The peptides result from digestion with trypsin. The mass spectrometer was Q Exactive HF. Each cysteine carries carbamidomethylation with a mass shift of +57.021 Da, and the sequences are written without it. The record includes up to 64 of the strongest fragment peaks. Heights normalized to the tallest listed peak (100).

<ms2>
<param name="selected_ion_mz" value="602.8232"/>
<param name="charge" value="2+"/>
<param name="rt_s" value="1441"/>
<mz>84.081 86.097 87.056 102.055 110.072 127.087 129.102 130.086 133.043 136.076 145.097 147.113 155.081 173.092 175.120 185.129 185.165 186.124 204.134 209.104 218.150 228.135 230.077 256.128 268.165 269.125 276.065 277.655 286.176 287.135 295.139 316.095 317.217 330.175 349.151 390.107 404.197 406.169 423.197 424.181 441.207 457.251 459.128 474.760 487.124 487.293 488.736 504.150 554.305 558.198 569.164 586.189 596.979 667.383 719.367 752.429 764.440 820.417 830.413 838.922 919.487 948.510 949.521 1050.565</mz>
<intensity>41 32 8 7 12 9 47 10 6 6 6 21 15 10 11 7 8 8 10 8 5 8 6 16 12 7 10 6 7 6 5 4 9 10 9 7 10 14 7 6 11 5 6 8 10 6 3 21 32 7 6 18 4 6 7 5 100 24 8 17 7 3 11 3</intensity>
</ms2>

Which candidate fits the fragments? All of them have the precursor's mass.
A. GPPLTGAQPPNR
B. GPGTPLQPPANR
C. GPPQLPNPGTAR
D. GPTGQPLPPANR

D
Looking at matched b and y ions, we get 3 for A, 5 for B, 3 for C and 10 for D.

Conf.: confident, 99%
Peak assignments: 175.120 y1, 457.251 y4, 554.305 y5, 667.383 y6, 764.440 y7, 949.521 y9, 1050.565 y10, 155.081 b2, 256.128 b3, 441.207 b5, 295.139 b4-H2O, 423.197 b5-H2O, 424.181 b5-NH3, 127.087 a2, 228.135 a3, 269.125 int(TGQ-H2O), 287.135 int(TGQ), 86.097 imm. L/I, 87.056 imm. N